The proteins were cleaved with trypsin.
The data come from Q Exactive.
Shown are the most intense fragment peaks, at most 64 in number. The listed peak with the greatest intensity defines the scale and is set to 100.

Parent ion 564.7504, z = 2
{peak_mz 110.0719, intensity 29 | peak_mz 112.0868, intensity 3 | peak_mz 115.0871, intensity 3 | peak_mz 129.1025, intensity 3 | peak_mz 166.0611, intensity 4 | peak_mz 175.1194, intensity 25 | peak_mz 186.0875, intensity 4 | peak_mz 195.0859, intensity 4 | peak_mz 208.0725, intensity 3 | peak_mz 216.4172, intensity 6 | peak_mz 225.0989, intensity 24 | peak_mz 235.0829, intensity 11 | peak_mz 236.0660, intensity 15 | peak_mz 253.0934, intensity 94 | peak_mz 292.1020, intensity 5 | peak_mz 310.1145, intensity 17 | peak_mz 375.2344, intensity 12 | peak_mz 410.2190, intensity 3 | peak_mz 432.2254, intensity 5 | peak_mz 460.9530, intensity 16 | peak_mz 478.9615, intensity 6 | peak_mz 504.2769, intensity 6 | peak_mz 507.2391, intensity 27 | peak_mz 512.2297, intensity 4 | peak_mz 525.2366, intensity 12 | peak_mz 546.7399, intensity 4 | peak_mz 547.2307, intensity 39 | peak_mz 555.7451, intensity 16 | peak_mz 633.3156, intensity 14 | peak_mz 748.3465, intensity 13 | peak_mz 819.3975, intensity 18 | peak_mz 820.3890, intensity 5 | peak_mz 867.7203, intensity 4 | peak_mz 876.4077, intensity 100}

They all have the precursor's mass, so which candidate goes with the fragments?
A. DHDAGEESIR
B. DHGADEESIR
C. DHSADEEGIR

Option B.

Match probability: 0.99
Ions assigned: immonium H (110.0719), immonium R-NH3 (112.0868), y_1 (175.1194), int(HG) (195.0859), a_2 (225.0989), b_2-H2O (235.0829), b_2 (253.0934), b_3-H2O (292.1020), b_3 (310.1145), y_3 (375.2344), y_4 (504.2769), y_9++ (507.2391), parent-H2O++ (555.7451), y_5 (633.3156), y_6 (748.3465), y_8 (876.4077)